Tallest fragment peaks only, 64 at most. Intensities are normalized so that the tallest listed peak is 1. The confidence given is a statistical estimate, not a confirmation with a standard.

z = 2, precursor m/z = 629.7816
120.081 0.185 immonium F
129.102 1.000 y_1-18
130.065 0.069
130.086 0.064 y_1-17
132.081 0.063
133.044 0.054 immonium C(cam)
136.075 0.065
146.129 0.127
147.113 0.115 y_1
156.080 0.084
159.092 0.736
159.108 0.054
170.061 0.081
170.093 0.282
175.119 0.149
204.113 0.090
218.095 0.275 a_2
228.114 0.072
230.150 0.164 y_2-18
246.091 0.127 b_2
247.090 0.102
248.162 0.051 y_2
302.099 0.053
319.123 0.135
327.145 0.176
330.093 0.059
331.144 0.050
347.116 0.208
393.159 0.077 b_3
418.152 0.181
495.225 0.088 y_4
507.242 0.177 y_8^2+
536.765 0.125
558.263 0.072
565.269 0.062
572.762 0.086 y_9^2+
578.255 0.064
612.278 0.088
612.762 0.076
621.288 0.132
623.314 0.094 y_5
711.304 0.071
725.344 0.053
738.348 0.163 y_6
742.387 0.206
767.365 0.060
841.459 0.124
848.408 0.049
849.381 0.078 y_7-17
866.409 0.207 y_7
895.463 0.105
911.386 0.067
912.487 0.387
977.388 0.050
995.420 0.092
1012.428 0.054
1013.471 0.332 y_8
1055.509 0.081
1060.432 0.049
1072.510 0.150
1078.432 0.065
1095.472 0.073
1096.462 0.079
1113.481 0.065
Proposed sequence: NMFQDKSC(cam)TK (secure)
Chemical formula: C51H83N15O18S2
Monoisotopic mass: 1257.5482 Da
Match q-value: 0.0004
Protein: Saxitoxin and tetrodotoxin-binding protein 1 (A0A8C4IPC3)
Species: Dicentrarchus labrax
Precursor neutral mass: 1257.549 Da

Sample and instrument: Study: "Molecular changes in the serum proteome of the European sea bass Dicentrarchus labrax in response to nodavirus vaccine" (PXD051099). The sample analysed here came from Dicentrarchus labrax. The sample: material: blood serum. The proteins were cleaved with trypsin. Data acquired on Orbitrap Exploris 480.